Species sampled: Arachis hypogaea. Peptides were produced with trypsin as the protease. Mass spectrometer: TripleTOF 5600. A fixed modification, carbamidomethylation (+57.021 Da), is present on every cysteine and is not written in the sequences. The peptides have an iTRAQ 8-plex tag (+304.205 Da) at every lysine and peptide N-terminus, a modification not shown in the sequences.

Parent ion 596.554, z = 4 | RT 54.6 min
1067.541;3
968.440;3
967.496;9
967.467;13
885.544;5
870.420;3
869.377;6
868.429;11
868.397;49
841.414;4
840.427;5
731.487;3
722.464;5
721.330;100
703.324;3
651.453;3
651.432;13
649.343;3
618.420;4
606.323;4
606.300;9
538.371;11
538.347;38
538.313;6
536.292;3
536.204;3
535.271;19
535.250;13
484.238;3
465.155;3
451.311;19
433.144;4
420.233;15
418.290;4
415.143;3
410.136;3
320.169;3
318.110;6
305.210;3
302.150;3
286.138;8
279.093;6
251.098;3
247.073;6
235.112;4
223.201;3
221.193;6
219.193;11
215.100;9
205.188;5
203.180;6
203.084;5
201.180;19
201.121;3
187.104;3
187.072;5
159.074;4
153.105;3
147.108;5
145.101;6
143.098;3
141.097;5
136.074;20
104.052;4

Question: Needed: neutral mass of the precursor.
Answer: 2382.187 Da, i.e. (m/z − 1.00728) × 4.

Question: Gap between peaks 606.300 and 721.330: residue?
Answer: The separation is 115.030, consistent with aspartate (D) at residue mass 115.027.

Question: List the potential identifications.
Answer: DDADFVVDAMDYAISK 99%

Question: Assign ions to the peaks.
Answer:
mz,ion
104.052,Imm-M
136.074,Imm-Y
187.072,int(DA)
201.121,int(IS)
203.084,int(AM)
215.100,int(VD)
247.073,int(MD)
286.138,int(VDA)
305.210,intact tag
318.110,int(DAM)
410.136,int(MDY)
420.233,b1
451.311,y1
535.271,b2
538.347,y2
606.300,b3
651.432,y3
703.324,b4-H2O
721.330,b4
722.464,y4
868.397,b5
885.544,y5
967.467,b6

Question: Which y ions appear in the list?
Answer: y1, y2, y3, y4 and y5.

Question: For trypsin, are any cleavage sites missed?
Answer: None present.

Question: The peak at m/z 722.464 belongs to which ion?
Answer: Peak at m/z 722.464, assigned y4: the last 4 residues (AISK), charge 1+.